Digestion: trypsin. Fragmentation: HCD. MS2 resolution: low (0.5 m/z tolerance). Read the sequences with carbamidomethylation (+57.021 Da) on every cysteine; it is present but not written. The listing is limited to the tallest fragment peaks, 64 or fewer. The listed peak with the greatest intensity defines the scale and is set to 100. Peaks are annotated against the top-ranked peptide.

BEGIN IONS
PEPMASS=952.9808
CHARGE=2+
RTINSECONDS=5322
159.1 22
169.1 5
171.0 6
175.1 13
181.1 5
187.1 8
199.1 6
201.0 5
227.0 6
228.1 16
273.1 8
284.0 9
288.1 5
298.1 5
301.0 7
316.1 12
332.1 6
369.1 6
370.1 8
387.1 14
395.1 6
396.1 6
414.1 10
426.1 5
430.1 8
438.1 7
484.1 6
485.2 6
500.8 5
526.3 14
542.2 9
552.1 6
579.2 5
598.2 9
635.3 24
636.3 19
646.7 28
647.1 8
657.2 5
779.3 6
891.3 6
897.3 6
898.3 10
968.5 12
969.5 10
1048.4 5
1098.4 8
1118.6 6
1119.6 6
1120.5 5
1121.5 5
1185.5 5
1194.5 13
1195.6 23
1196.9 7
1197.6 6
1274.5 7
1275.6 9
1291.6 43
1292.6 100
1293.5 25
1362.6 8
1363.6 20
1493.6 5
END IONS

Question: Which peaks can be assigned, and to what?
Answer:
ion	m/z
imm W	159.1
y1	175.1
b2	228.1
y2	288.1
b3	414.1
b4-NH3	526.3
y10 2+	598.2
y5	635.3
y11 2+	646.7
y7	897.3
y8	968.5
y10	1194.5
y11-NH3	1274.5
y11	1291.6
y12	1362.6

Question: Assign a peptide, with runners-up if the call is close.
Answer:
1. LNWEAPPEAFDSFLLR, probability 0.99

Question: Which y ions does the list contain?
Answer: y1, y2, y5, y7, y8, y10, y11 and y12.

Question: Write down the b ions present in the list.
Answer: b2 and b3.

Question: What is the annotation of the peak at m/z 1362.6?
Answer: The peak at m/z 1362.6 is the ion y12, which here means the last 12 residues (APPEAFDSFLLR), charge 1+.

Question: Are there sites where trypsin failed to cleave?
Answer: No missed sites.